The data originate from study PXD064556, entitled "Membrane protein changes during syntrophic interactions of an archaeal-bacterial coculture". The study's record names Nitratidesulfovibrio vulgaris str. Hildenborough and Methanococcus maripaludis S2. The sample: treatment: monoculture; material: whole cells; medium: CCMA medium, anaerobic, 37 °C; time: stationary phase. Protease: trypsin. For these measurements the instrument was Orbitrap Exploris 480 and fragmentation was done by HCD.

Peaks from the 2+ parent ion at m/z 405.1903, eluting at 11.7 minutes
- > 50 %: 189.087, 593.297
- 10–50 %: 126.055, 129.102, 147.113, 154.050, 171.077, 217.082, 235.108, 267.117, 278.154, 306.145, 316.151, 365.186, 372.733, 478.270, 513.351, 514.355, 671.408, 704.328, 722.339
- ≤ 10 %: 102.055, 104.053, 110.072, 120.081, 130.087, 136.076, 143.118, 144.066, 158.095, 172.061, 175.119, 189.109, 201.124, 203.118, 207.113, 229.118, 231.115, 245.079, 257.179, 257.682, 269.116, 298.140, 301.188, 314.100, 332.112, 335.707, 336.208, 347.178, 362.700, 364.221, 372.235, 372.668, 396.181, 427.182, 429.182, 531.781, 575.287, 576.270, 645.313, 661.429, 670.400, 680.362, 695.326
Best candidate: SEDLSMK (prob. 99%)
Modifications: none
Mass error: +2.9 ppm
Intensity explained: 56%
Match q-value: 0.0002
Order not fixed by the main ion series: none
Interpreted peaks: 102.055 (imm(E)) | 104.053 (imm(M)) | 129.102 (y1-18) | 130.087 (y1-17) | 147.113 (y1) | 189.087 (a2) | 201.124 (LS internal) | 217.082 (b2) | 229.118 (DL internal) | 245.079 (ED internal) | 278.154 (y2) | 298.140 (DLS-18 internal) | 314.100 (b3-18) | 316.151 (DLS internal) | 332.112 (b3) | 347.178 (y3-18) | 365.186 (y3) | 396.181 (p-18(2+)) | 427.182 (b4-18) | 478.270 (y4) | 575.287 (y5-18) | 576.270 (y5-17) | 593.297 (y5) | 704.328 (y6-18) | 722.339 (y6)